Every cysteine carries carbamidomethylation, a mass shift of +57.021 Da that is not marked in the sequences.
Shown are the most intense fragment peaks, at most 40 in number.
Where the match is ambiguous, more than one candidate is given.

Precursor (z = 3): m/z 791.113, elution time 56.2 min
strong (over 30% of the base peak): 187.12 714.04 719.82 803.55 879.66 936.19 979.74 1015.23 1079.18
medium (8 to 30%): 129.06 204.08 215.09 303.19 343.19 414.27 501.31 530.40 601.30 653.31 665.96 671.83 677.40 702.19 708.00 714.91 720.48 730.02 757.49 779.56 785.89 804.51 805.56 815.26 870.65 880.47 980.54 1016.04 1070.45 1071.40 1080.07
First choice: TLQASIEAVKKGDQVTTAGGIVGK
Est. probability: 99%
Modified residues: none
Calculated mass: 2370.3118 Da
Explained intensity: 73%
Bonds covered: 16 of 23
Source protein: Sec translocon accessory complex subunit YajC (yajC, A0A147J7L9)
Labelled peaks: y21++ (1015.23), y18++ (879.66), y20++ (979.74), a2 (187.12), y22++ (1079.18), y22+++ (719.82), y9 (803.55), y19++ (936.19), b2 (215.09), b3 (343.19), y3 (303.19), y17++ (815.26), y2 (204.08), y7 (601.30), y16++ (779.56), y1-H2O (129.06), y15++ (730.02), y6 (530.40), b4 (414.27), y23+++ (757.49), y9 isotope (804.51), y14++ (665.96), y21+++ (677.40), y18-H2O++ (870.65), b13++ (671.83), b5 (501.31)

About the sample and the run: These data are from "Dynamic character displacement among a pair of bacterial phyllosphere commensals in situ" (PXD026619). The study's record names Rhizobium sp. Leaf68 and Sphingomonas sp. Leaf257. The digestion used trypsin. Instrument and fragmentation method: Orbitrap Fusion, HCD. Expect fragment mass errors of up to 0.5 m/z.